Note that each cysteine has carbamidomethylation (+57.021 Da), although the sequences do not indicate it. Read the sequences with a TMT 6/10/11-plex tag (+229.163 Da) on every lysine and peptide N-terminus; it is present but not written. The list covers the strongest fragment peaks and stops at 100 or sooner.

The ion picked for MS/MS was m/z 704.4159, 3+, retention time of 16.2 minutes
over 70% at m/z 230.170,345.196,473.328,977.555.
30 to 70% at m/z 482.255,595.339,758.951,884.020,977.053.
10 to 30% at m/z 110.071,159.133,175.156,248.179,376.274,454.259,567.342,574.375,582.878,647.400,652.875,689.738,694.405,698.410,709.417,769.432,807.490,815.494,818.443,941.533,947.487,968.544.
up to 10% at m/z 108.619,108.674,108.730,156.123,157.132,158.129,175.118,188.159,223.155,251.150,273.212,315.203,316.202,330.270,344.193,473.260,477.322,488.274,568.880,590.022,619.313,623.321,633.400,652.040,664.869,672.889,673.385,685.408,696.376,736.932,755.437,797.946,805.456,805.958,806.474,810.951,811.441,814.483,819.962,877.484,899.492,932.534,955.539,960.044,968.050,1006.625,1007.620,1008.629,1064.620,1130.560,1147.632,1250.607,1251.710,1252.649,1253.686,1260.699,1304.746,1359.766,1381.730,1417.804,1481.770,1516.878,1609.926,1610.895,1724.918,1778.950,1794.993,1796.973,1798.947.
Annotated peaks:
* 376.274 = y1 +K
* 473.328 = y2 +P
* 574.375 = y3 +T
* 818.443 = y5 +DE
* 947.487 = y6 +E
* 1304.746 = y7 +K
* 652.875 = y7++
* 709.417 = y8++ +L
* 758.951 = y9++ +V
* 815.494 = y10++ +I
* 884.020 = y11++ +H
* 345.196 = b1 +D
* 482.255 = b2 +H
* 595.339 = b3 +I
* 694.405 = b4 +V
* 807.490 = b5 +L
* 582.878 = b6++ +K
* 647.400 = b7++ +E
* 769.432 = b9++ +DE
* 819.962 = b10++ +T
* 685.408 = y4-H2O
* 810.951 = b10-H2O++
* 811.441 = b10-NH3++
* 454.259 = a2
* 567.342 = a3
* 698.410 = p-H2O+++
* 223.155 = HI-CO internal
* 251.150 = HI internal
* 110.071 = Imm-H
* 230.170 = cleaved tag
Sequences that fit: {"DHIVLKEDETPK": 0.99}
Molecular formula: C86[13C]12H162N19[15N]3O28 | Bond coverage: 10 of 11 | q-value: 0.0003 | Order not fixed by the main ion series: D8-E9

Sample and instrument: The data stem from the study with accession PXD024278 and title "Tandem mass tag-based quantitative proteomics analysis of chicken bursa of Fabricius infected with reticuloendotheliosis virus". Sample origin: Gallus gallus. Experimental condition: strain: specific-pathogen-free chicken; material: bursa of Fabricius; fraction: 5. Proteins were cut into peptides with trypsin. Mass spectrometer Q Exactive Plus, fragmentation HCD.